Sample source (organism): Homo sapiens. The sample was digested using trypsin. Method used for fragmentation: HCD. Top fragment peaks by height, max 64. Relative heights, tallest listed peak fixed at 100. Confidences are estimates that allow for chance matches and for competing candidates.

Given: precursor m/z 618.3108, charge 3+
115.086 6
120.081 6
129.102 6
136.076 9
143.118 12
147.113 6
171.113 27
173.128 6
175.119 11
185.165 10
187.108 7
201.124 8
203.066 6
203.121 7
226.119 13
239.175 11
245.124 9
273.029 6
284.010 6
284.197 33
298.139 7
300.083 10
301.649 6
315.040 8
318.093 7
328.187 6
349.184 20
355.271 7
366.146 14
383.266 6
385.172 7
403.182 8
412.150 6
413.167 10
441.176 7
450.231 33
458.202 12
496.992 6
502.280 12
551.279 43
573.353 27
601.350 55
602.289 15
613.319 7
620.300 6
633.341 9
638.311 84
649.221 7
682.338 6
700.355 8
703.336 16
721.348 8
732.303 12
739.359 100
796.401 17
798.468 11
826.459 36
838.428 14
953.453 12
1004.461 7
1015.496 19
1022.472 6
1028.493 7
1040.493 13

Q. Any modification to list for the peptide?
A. Yes, record deamidation on N5.

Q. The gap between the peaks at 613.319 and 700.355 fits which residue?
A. Between the peaks lies a gap of 87.036, matching serine (S), for which the residue mass is 87.032.

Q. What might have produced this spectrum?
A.
1. VALVN[Deamidated]DSLSDVTSTTSSR [confident]

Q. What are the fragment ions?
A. a(2) (143.118), b(2) (171.113), int SL-CO (173.128), y(1) (175.119), int SL (201.124), int DS (203.066), y(2)-NH3 (245.124), b(3) (284.197), int N[Deamidated]DS-H2O (300.083), int N[Deamidated]DS (318.093), int LVN[Deamidated] (328.187), y(3) (349.184), a(4) (355.271), b(4) (383.266), int DSLS (403.182), y(4) (450.231), y(5) (551.279), b(6) (613.319), y(6)-H2O (620.300), y(6) (638.311), b(7)-H2O (682.338), b(7) (700.355), y(7)-H2O (721.348), y(7) (739.359), y(8) (838.428), y(9) (953.453), b(10) (1015.496), y(10)-H2O (1022.472), y(10) (1040.493)

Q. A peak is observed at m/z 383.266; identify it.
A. The ion b(4) accounts for m/z 383.266: the first 4 residues (VALV), charge 1+.